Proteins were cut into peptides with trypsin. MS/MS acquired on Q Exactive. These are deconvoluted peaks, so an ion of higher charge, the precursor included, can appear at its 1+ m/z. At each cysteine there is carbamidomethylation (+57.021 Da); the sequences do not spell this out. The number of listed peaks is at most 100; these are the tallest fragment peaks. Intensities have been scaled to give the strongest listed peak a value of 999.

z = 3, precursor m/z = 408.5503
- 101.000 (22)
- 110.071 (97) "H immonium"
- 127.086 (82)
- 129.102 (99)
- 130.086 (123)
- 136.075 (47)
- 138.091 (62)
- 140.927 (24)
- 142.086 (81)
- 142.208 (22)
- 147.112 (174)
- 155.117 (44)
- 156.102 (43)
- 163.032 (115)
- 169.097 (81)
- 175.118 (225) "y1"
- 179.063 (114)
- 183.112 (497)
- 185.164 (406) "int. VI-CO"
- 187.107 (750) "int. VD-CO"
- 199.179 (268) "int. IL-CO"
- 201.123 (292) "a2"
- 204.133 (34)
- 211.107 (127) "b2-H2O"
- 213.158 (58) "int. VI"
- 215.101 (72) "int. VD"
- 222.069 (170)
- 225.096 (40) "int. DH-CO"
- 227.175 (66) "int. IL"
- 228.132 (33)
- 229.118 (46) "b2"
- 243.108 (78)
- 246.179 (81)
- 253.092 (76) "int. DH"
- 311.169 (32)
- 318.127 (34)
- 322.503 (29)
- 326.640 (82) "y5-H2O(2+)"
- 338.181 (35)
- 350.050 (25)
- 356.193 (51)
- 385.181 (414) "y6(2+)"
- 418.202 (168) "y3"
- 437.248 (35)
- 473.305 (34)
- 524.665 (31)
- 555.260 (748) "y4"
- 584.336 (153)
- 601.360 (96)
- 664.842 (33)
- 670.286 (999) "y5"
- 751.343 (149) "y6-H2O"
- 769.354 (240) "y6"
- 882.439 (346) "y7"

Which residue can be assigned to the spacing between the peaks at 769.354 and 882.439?
Spacing 113.085 -> leucine or isoleucine (L/I), residue mass 113.084.

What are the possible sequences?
{"EVILVDHNER": "99%"}

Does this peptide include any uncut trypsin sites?
None.

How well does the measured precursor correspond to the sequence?
The error is -1.2 ppm relative to the theoretical m/z of 408.5508.

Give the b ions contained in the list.
b2.